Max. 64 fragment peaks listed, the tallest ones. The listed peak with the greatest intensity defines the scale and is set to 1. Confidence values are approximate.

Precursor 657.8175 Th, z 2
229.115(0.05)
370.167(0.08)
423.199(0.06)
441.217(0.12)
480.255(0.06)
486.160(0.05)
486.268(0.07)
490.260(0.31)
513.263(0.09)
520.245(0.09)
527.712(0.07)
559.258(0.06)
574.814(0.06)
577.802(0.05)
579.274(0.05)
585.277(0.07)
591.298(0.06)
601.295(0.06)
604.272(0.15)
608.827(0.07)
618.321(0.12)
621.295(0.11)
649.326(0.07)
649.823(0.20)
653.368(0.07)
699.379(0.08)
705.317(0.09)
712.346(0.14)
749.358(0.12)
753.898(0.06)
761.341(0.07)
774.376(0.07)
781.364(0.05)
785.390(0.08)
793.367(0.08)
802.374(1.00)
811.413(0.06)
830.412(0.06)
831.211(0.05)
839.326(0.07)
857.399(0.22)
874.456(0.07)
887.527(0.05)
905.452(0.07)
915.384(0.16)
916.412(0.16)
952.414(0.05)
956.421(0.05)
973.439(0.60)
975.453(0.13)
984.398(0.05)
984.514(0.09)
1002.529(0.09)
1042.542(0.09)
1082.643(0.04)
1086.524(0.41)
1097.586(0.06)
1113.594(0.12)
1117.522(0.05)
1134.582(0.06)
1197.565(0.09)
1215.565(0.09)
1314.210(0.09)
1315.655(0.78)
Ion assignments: [(441.217, "y3"), (604.272, "y4"), (705.317, "y5"), (802.374, "y6"), (916.412, "y7"), (973.439, "y8"), (1086.524, "y9"), (1215.565, "y10"), (229.115, "b2"), (513.263, "b5"), (874.456, "b8"), (1002.529, "b9"), (423.199, "y3-H2O"), (956.421, "y8-NH3"), (1197.565, "y10-H2O"), (857.399, "b8-NH3"), (984.514, "b9-H2O"), (649.326, "prec-NH3^2"), (370.167, "internal-GNPT"), (490.260, "internal-PTYK"), (621.295, "internal-PTYKM")]
Match: VEIGNPTYKMY
Posterior probability: 99%
Formula: C60H91N13O18S
Theoretical neutral mass: 1313.6326 Da
Matched intensity: 50%
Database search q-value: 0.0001
Protein's organism: Homo sapiens
Order not shown by the fragments: M10-Y11

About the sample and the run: Sample species: Homo sapiens. The sample: material: pleural effusion cells; clinical group: epithelioid malignant pleural mesothelioma; extract: HLA class I peptides (W6/32 immunoprecipitation). No protease step here; the peptides were measured undigested. MS used: Bruker Daltonics timsTOF series.